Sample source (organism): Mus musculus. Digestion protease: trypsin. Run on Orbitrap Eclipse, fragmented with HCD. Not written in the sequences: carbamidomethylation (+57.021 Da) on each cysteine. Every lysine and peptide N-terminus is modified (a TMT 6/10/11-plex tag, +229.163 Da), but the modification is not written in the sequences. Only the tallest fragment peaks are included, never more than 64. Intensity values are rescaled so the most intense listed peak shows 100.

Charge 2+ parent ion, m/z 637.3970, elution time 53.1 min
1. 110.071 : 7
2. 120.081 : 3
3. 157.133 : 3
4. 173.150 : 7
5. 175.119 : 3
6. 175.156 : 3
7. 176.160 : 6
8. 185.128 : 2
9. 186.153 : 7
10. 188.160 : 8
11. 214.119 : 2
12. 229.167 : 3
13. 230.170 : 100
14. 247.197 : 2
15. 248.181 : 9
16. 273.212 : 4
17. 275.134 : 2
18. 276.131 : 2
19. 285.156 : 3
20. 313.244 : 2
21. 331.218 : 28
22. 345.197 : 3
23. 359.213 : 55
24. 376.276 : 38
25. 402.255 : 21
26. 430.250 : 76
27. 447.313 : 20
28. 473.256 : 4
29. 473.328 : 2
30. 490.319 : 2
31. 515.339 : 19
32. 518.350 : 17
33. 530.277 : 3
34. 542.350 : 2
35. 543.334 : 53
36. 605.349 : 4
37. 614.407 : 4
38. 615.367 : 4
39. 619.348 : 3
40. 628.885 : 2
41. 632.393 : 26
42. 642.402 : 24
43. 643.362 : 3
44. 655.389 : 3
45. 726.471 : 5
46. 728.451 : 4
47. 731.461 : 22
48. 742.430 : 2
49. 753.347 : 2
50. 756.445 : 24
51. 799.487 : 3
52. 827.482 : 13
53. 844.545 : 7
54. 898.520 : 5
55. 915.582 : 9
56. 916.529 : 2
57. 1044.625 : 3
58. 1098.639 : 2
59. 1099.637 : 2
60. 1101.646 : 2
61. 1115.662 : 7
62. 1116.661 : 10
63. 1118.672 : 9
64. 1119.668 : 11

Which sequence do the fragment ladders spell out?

With m/z 637.3970 and charge 2+, the precursor has a neutral mass of 1272.779 Da.

From a start of water plus a proton (19.018), the y ions read from the C-terminal end:
y1 376.276: +357.258 = K(+229.16)
y2 447.313: +71.037 = A
y3 518.350: +71.037 = A
y4 632.393: +114.043 = N
y5 731.461: +99.068 = V
y6 844.545: +113.084 = L/I
y7 915.582: +71.037 = A
MH+ - last y ion: 358.20 = E with the terminal +229.16

The b series goes from the N-terminus, and its starting value is a proton (1.007):
b1 359.213: +358.206 = E with the terminal +229.16
b2 430.250: +71.037 = A
b3 543.334: +113.084 = L/I
b4 642.402: +99.068 = V
b5 756.445: +114.043 = N
b6 827.482: +71.037 = A
b7 898.520: +71.038 = A
Gap from the last b ion to MH+ - H2O: 357.26 = K(+229.16)

Result: EAIVNAAK, 1272.781 Da (calculated). Note that the steps do not separate L from I.

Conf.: 0.99
Peak assignments: [(230.170, "intact tag"), (430.250, "b2"), (359.213, "b1"), (543.334, "b3"), (376.276, "y1"), (331.218, "a1"), (632.393, "y4"), (642.402, "b4"), (756.445, "b5"), (731.461, "y5"), (402.255, "a2"), (447.313, "y2"), (515.339, "a3"), (518.350, "y3"), (827.482, "b6"), (915.582, "y7"), (844.545, "y6"), (898.520, "b7"), (615.367, "y4-NH3"), (614.407, "a4"), (728.451, "a5"), (285.156, "internal VNA"), (799.487, "a6"), (157.133, "internal AI-CO"), (628.885, "p-NH3(2+)"), (214.119, "internal VN"), (185.128, "internal AI")]